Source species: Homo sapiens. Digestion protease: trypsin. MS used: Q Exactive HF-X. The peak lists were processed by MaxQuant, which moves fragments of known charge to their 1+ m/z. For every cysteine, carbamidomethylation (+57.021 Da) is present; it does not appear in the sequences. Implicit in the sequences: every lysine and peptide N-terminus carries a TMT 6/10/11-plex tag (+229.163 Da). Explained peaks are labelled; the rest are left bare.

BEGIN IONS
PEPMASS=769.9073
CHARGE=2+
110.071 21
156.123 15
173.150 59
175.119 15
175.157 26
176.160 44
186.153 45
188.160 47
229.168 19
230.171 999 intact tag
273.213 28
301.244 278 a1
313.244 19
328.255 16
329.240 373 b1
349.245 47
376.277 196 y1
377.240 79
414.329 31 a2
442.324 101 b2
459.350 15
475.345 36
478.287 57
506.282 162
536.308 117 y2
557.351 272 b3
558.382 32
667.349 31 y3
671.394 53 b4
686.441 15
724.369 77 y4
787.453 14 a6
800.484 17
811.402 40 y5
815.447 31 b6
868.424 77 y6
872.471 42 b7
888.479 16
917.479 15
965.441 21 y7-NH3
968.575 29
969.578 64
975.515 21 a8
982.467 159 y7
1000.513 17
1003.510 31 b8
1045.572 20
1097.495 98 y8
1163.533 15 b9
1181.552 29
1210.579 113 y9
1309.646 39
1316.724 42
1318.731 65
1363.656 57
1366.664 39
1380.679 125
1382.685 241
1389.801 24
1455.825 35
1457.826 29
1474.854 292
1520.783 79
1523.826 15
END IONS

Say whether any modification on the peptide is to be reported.
No.

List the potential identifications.
- VIDNGSGMCK 99%

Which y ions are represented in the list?
y1, y2, y3, y4, y5, y6, y7, y8 and y9.

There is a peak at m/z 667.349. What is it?
At m/z 667.349 the ion is y3, which denotes the last 3 residues (MCK), charge 1+.